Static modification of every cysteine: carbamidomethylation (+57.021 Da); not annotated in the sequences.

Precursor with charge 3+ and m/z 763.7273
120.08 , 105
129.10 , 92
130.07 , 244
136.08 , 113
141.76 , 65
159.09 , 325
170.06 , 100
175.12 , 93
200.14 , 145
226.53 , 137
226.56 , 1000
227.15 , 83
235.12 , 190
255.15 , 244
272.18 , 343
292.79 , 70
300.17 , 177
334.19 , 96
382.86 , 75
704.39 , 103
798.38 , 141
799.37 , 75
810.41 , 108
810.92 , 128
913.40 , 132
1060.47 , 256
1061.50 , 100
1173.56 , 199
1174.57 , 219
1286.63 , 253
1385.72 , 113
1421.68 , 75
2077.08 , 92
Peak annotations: y1 +R (175.12), y7 (798.38), y8 +D (913.40), y9 +F (1060.47), y10 +L (1173.56), y11 +L (1286.63), y12 +V (1385.72), y14 2+ +PH (810.41), b2 +WL (300.17), a2 (272.18), internal PH (235.12), internal PHV (334.19), imm(F) (120.08), imm(Y) (136.08), imm(W) (159.09), y10 isotope (1174.57)
Putative IDs:
- WLIEGAPHVLLFDTGSQYSR 90%
Modifications: none
Formula: C106H157N27O30
Calculated mass: 2288.1590 Da
Cleavages seen: 9 of 19

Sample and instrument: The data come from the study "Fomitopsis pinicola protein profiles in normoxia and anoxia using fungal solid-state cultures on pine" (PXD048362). The sample analysed here came from Fomitopsis pinicola. Protease: trypsin. The spectra were recorded on Orbitrap Exploris 480.